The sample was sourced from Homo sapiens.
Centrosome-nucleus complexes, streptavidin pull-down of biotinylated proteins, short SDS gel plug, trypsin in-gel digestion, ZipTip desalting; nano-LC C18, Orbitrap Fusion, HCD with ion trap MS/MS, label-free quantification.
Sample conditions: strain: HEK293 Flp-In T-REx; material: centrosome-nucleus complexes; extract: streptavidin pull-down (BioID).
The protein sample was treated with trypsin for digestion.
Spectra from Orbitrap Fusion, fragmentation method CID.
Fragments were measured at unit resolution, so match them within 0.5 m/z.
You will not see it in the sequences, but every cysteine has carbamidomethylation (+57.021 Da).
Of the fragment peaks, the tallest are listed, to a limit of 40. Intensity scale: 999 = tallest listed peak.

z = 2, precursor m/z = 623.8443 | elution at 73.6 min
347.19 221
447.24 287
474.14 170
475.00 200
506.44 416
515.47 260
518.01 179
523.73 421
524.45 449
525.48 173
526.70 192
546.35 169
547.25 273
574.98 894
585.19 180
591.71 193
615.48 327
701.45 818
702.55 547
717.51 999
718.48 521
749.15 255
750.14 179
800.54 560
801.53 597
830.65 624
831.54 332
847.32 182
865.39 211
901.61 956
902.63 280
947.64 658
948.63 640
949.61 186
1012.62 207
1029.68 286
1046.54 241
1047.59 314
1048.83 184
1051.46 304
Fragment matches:
- 447.24: b4
- 515.47: y5
- 523.73: y10^2+
- 546.35: b5
- 701.45: y7
- 800.54: y8
- 947.64: y9
- 1029.68: y10-NH3
- 1046.54: y10
Potential peptides:
#1 VTVM[Oxidation]VGELVGAR	75%